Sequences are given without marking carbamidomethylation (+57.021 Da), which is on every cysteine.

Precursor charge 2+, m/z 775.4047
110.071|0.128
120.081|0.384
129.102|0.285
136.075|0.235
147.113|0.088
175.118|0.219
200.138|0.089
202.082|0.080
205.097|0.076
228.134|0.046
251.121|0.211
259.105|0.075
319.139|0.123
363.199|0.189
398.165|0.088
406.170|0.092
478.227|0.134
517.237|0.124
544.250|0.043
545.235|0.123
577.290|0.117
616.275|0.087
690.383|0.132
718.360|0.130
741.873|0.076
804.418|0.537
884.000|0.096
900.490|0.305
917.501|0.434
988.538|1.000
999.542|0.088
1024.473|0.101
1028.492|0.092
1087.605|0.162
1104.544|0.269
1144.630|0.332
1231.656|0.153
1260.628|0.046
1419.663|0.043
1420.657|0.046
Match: FGNSGVAINLVDSTR (prob. 99%)
Elemental formula: C66H108N20O23 | Calculated mass: 1548.7896 Da | Bond coverage: 12 of 14 | Protein match: RNA helicase (100113886, A0A7M7H5A1) | Protein positions: 442-456 | Measured neutral mass: 1548.795 Da | Residues the ladder does not order: F1-G2, S13-T14
Ion assignments:
110.071|0.128 "?"
120.081|0.384 "imm(F)"
129.102|0.285 "?"
136.075|0.235 "?"
147.113|0.088 "?"
175.118|0.219 "y1"
200.138|0.089 "int. IN-CO"
202.082|0.080 "int. NS"
205.097|0.076 "b2"
228.134|0.046 "int. IN"
251.121|0.211 "?"
259.105|0.075 "int. GNS"
319.139|0.123 "b3"
363.199|0.189 "y3"
398.165|0.088 "?"
406.170|0.092 "b4"
478.227|0.134 "y4"
517.237|0.124 "?"
544.250|0.043 "b6-H2O"
545.235|0.123 "b6-NH3"
577.290|0.117 "y5"
616.275|0.087 "b7-NH3"
690.383|0.132 "y6"
718.360|0.130 "?"
741.873|0.076 "?"
804.418|0.537 "y7"
884.000|0.096 "?"
900.490|0.305 "?"
917.501|0.434 "y8"
988.538|1.000 "y9"
999.542|0.088 "?"
1024.473|0.101 "?"
1028.492|0.092 "?"
1087.605|0.162 "y10"
1104.544|0.269 "?"
1144.630|0.332 "y11"
1231.656|0.153 "y12"
1260.628|0.046 "?"
1419.663|0.043 "?"
1420.657|0.046 "?"

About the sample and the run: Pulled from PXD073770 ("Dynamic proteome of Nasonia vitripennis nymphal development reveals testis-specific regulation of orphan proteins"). This sample is of Nasonia vitripennis origin. enzyme=trypsin. The experiment used Q Exactive HF as its mass spectrometer.